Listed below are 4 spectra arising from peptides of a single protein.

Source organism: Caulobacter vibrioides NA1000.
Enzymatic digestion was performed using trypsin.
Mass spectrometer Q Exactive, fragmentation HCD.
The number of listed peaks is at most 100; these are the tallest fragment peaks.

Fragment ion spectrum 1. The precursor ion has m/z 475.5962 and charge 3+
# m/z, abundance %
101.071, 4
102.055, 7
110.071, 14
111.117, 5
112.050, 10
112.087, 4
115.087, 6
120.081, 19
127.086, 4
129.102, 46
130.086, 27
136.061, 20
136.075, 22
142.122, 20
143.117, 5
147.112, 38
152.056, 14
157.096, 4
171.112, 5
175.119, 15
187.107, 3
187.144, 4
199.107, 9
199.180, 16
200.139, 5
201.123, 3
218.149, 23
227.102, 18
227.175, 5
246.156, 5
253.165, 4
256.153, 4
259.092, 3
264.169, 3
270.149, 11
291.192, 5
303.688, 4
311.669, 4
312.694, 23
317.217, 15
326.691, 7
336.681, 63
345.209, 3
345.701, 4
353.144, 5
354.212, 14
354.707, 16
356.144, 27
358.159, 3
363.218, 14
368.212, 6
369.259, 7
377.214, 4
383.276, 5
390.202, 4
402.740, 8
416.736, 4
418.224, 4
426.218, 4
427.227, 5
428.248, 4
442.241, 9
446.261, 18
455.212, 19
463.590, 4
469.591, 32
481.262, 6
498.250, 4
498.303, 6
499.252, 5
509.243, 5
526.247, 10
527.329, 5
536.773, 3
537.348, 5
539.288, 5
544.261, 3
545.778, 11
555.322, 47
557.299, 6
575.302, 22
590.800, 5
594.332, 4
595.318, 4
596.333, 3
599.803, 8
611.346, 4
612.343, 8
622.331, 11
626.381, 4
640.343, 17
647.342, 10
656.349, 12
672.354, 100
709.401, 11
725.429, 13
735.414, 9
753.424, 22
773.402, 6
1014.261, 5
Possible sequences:
1. LLRDGPTPEEVAK (99%)
Assigned peaks: 672.354 [y6]; 336.681 [y6 2+]; 555.322 [b5]; 129.102 [y1-H2O]; 147.112 [y1]; 469.591 [precursor-H2O 3+]; 130.086 [y1-NH3]; 356.144 [int(PEE)]; 218.149 [y2]; 575.302 [y5]; 753.424 [b7]; 455.212 [int(PEEV)]; 227.102 [int(PE)]; 446.261 [y4]; 199.180 [a2]; 317.217 [y3]; 725.429 [a7]; 656.349 [y12 2+]; 545.778 [b10-H2O 2+]; 526.247 [int(PEEVA)]; 647.342 [y12-H2O 2+]; 199.107 [int(PT)]; 442.241 [int(LRDG)]; 735.414 [b7-H2O]; 599.803 [y11 2+]; 326.691 [b6 2+]; 102.055 [imm(E)]; 368.212 [b7-H2O 2+]; 481.262 [b9-H2O 2+]; 773.402 [y7]; 498.303 [b4]; 171.112 [int(VA)]; 143.117 [int(VA-CO)]; 527.329 [a5]; 200.139 [y2-H2O]; 383.276 [b3]; 227.175 [b2]; 590.800 [y11-H2O 2+]; 377.214 [b7 2+]; 428.248 [y4-H2O]; 416.736 [b8-H2O 2+]; 112.087 [imm(R-NH3)]; 595.318 [b11-H2O 2+]; 201.123 [y2-NH3]; 358.159 [int(EEV)]; 259.092 [int(EE)]

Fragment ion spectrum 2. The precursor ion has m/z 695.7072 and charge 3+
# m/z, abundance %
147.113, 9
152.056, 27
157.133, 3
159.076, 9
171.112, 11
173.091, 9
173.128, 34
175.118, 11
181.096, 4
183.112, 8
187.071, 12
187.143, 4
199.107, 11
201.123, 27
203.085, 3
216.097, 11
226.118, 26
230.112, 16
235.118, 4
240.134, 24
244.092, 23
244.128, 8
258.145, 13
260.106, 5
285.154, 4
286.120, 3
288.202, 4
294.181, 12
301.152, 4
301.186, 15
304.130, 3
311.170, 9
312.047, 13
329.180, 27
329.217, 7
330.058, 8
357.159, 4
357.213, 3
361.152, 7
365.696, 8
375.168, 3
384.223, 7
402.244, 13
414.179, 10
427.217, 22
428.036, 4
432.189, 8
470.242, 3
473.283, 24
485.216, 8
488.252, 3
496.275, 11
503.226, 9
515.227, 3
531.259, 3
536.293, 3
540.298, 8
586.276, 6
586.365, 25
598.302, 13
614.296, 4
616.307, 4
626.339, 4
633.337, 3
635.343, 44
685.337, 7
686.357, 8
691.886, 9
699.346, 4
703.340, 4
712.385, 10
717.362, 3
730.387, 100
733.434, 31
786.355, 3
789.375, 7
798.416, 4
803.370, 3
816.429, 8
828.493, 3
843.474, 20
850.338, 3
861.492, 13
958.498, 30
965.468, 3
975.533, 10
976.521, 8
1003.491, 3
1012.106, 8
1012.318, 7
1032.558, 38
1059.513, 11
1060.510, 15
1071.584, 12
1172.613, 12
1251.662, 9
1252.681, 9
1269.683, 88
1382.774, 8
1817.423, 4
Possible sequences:
1. VTGAMATALPTIDIPHTTFK (99%)
Assigned peaks: 730.387 [y6]; 1269.683 [y11]; 635.343 [y11 2+]; 173.128 [a2]; 958.498 [y8]; 329.180 [b4]; 201.123 [b2]; 226.118 [int(ATA-H2O)]; 240.134 [b3-H2O]; 427.217 [int(PTID)]; 843.474 [y7]; 230.112 [int(TGA)]; 301.186 [a4]; 258.145 [b3]; 1071.584 [y9]; 294.181 [y2]; 171.112 [int(PT-CO)]; 199.107 [int(PT)]; 496.275 [y4]; 712.385 [y6-H2O]; 311.170 [b4-H2O]; 159.076 [int(TG)]; 1251.662 [y11-H2O]; 147.113 [y1]; 173.091 [int(AT)]; 691.886 [y12 2+]; 365.696 [y6 2+]; 816.429 [b9]; 183.112 [b2-H2O]; 1382.774 [y12]; 540.298 [int(PTIDI)]; 244.128 [int(ATA)]; 361.152 [int(TGAM)]; 685.337 [b8-H2O]; 260.106 [int(GAM)]; 703.340 [b8]; 235.118 [int(PH)]; 614.296 [b7-H2O]; 626.339 [y11-H2O 2+]; 798.416 [b9-H2O]; 616.307 [y5-NH3]; 181.096 [int(PT-H2O)]; 375.168 [int(AMAT)]; 633.337 [y5]; 536.293 [y9 2+]; 304.130 [int(MAT)]; 357.213 [int(ATAL)]; 531.259 [b6]; 286.120 [int(MAT-H2O)]; 203.085 [int(AM)]
Probably co-isolated: GEGLGNQFLANIR/2 at m/z 694.87, with 175.118 [y1]; 187.071 [b2]; 244.092 [b3]; 288.202 [y2]; 402.244 [y3]; 473.283 [y4]; 586.365 [y5]; 733.434 [y6]; 803.370 [b8]; 861.492 [y7]; 975.533 [y8]; 1032.558 [y9]

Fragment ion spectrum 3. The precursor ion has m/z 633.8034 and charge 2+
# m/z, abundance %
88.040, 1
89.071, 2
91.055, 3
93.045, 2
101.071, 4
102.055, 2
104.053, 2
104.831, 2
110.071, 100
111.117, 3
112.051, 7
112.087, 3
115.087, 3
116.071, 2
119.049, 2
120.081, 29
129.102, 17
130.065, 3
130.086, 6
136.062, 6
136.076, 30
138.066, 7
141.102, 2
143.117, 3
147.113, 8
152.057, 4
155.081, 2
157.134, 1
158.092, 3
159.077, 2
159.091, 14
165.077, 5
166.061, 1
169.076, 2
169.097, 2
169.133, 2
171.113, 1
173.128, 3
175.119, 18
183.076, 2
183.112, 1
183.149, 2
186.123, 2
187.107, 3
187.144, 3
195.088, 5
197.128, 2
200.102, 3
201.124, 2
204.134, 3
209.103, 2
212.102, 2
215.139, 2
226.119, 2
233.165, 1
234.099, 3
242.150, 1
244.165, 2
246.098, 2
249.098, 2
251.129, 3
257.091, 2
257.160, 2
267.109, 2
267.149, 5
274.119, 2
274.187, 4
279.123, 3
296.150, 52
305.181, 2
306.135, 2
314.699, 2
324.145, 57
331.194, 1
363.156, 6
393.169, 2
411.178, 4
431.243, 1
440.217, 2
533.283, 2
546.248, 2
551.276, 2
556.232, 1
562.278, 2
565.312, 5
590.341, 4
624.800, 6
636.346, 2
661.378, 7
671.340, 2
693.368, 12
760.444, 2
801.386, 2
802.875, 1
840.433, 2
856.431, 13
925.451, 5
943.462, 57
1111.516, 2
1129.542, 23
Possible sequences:
1. HWSYGAGSFVR (99%)
Assigned peaks: 110.071 [imm(H)]; 324.145 [b2]; 943.462 [y9]; 296.150 [a2]; 136.076 [imm(Y)]; 120.081 [imm(F)]; 1129.542 [y10]; 175.119 [y1]; 159.091 [imm(W)]; 856.431 [y8]; 693.368 [y7]; 624.800 [precursor-H2O 2+]; 565.312 [y5]; 925.451 [y9-H2O]; 411.178 [b3]; 274.187 [y2]; 112.087 [imm(R-NH3)]; 158.092 [y1-NH3]; 636.346 [y6]; 306.135 [b2-H2O]; 257.160 [y2-NH3]; 393.169 [b3-H2O]; 274.119 [int(WS)]; 556.232 [b4-H2O]

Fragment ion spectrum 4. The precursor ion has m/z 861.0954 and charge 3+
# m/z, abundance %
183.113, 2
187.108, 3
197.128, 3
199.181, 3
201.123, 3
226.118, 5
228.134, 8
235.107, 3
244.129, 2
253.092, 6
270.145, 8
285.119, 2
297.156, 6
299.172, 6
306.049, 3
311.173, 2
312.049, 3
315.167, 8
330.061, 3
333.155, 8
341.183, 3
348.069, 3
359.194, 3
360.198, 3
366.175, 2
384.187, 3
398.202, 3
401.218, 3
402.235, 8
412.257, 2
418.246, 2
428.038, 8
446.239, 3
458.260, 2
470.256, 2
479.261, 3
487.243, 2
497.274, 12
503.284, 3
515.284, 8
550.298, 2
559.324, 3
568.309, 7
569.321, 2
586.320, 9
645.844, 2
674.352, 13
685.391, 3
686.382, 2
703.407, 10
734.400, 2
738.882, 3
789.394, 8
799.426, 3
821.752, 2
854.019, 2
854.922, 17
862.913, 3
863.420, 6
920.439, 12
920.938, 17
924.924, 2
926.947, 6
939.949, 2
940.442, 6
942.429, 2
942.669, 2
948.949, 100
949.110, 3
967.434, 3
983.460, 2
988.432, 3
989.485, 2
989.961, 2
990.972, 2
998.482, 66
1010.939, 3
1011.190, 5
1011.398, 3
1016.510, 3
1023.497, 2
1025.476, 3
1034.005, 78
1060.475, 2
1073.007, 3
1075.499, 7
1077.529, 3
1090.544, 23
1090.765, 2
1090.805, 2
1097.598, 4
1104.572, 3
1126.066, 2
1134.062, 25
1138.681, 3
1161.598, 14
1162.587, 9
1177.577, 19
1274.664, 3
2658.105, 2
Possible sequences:
1. AGVSSLAVGMMTEGTTNRDNLTLSR (99%)
Assigned peaks: 948.949 [y17 2+]; 1034.005 [y19 2+]; 998.482 [y18 2+]; 1134.062 [y21 2+]; 1090.544 [y20 2+]; 1177.577 [y22 2+]; 854.922 [y15 2+]; 920.938 [y16 2+ M+1]; 674.352 [y12 2+]; 920.439 [y16 2+]; 497.274 [b6-H2O]; 703.407 [y6]; 586.320 [b7]; 789.394 [y14 2+]; 228.134 [b3]; 515.284 [b6]; 315.167 [b4]; 568.309 [b7-H2O]; 940.442 [y17-NH3 2+]; 297.156 [b4-H2O]; 226.118 [int(GVS-H2O)]; 685.391 [b8]; 738.882 [y13 2+]; 479.261 [y8-NH3 2+]; 187.108 [int(VS)]; 384.187 [b5-H2O]; 201.123 [int(SL)]; 359.194 [int(SSLA)]; 183.113 [int(SL-H2O)]; 989.485 [y18-H2O 2+]; 645.844 [y11 2+]; 939.949 [b19 2+]; 244.129 [int(GVS)]; 989.961 [y18-NH3 2+]; 686.382 [y6-NH3]

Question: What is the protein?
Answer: M16 family peptidase (CCNA_02661, A0A0H3CB39).

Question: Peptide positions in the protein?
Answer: VTGAMATALPTIDIPHTTFK (46-65), LLRDGPTPEEVAK (388-400), AGVSSLAVGMMTEGTTNRDNLTLSR (543-567), HWSYGAGSFVR (782-792).

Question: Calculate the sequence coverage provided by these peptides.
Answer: Of 935 residues, they cover 69 (7%).